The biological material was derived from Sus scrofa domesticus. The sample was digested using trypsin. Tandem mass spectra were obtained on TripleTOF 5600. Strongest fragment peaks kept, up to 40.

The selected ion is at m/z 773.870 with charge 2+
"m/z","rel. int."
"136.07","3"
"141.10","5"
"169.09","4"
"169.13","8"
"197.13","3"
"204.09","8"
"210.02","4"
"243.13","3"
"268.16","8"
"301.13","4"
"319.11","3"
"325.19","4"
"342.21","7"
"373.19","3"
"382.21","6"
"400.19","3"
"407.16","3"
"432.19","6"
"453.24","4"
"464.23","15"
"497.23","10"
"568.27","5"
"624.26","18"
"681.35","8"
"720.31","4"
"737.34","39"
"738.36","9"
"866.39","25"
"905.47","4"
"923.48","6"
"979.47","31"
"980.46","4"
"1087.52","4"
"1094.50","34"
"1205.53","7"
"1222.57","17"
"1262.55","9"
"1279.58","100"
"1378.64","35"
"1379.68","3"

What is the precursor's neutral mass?
With 1.00728 as the proton mass, (m/z − 1.00728) × 2 = 1545.725 Da.

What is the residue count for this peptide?
Its length is 14 residues.

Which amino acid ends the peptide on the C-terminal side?
That is arginine (R).

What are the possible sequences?
- APVGQDLEIC(cam)GTMR (prob. 99%)

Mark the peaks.
y11 1279.58; y6 737.34; y12 1378.64; y9 1094.50; y8 979.47; y7 866.39; y5 624.26; y10 1222.57; y4 464.23; y13++ 738.36; y11-NH3 1262.55; internal PV-CO 169.13; b3 268.16; b7 681.35; y10-NH3 1205.53; b9 923.48; internal PVGQ 382.21; a2 141.10; b6 568.27; y6-NH3 720.31; b2 169.09; b4 325.19; b5 453.24; b9-H2O 905.47; internal PV 197.13; internal LE 243.13; internal C(cam)GT 319.11; internal VGQD 400.19

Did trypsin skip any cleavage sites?
Missed cleavages: none.

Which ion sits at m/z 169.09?
m/z 169.09 is b2: the first 2 residues (AP), charge 1+.

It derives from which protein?
Golgi associated RAB2B interactor family member 3 (GARIN3, F1RQD7), residues 566 to 579; number of other genes with the same peptide: 1.

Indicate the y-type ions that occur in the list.
y4, y5, y6, y7, y8, y9, y10, y11, y12 and y13.